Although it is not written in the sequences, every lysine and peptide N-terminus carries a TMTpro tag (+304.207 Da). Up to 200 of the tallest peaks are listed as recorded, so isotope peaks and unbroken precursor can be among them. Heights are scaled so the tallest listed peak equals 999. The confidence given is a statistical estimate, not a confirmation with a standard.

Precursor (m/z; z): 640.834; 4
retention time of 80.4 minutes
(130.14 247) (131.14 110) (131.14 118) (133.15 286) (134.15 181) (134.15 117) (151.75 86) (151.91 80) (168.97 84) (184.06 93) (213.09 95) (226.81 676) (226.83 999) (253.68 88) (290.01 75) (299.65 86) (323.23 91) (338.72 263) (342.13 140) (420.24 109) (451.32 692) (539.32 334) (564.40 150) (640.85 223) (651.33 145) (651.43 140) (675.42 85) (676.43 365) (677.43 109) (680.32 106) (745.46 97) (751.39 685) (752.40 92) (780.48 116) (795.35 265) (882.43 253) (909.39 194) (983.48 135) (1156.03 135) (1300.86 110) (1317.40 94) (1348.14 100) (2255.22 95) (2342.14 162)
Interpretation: FSPDMTPEDPIVM(ox)ESIK
Estimated confidence: 99%
Other possibilities: none in contention
Chemical formula: C101[13C]14H184N20[15N]4O36S2; Monoisotopic mass: 2559.3098 Da; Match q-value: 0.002; Measured neutral mass: 2559.307 Da
Peak identities: 451.32 y1, 751.39 b4, 539.32 b2, 133.15 tag reporter, 882.43 b5, 130.14 tag reporter, 134.15 tag reporter, 564.40 y2, 651.33 int PEDPIV, 342.13 int PED, 651.43 y3, 983.48 b6, 131.14 tag reporter, 134.15 tag reporter, 780.48 y4, 131.14 tag reporter, 752.40 b4+i

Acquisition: The peptides come from proteins digested with trypsin. Acquisition instrument: Orbitrap Fusion Lumos.